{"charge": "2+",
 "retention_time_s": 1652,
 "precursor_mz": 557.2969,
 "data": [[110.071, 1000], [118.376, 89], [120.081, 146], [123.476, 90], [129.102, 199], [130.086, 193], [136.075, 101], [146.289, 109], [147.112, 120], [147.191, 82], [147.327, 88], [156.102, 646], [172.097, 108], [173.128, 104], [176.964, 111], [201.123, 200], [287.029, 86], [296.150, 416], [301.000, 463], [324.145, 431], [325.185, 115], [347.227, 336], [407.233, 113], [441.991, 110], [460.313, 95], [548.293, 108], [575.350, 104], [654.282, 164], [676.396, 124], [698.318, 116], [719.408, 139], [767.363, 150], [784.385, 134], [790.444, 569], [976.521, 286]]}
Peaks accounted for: immonium H (110.071) | y6 (790.444) | b2 (324.145) | a2 (296.150) | y2 (347.227) | y7 (976.521) | y1-H2O (129.102) | y1-NH3 (130.086) | b5 (654.282) | b6 (767.363) | y5 (719.408) | y1 (147.112) | p-H2O++ (548.293) | y3 (460.313)
Call: HWAQMIK[+72.0211]K
Certainty: good, 90%
Formula: C51H80N14O12S | Share of listed intensity explained: 56% | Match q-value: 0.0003 | Residues the ladder does not order: Q4-M5

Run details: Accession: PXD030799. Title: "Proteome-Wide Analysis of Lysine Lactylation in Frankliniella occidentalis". Origin (species): Frankliniella sp. BIOUG14947-G11. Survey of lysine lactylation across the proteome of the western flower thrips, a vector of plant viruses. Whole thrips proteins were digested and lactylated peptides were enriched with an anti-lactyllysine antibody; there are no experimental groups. Digest: trypsin. Instrument: Q Exactive HF (fragmentation by HCD).